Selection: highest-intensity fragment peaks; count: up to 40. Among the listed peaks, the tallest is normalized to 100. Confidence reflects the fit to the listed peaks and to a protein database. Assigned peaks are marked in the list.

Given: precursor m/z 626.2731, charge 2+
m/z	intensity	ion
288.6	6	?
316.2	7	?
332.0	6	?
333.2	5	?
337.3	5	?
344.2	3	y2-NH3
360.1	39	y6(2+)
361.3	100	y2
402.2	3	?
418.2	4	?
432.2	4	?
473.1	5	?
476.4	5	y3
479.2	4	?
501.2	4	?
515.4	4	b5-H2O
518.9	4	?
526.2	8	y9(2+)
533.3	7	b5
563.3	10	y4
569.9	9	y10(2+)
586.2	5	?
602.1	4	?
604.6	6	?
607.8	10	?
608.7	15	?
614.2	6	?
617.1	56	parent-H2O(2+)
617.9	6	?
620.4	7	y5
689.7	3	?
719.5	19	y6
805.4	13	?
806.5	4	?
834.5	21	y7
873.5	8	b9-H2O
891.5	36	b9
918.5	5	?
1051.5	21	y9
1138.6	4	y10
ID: LSGC[Carbamidomethyl]DVGSDWR
ID confidence: secure, 99%
Could also be: none found
Modifications: carbamidomethylation on C4; Theoretical neutral mass: 1250.5350 Da; Matched intensity: 73%; Protein match: H-2 class I histocompatibility antigen, D-K alpha chain (H2-D1, P14426); Neutral mass: 1250.532 Da

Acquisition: Sampled organism(s): Mus musculus. enzyme=trypsin. Acquired on LTQ Orbitrap. MS2 resolution: low (0.5 m/z tolerance).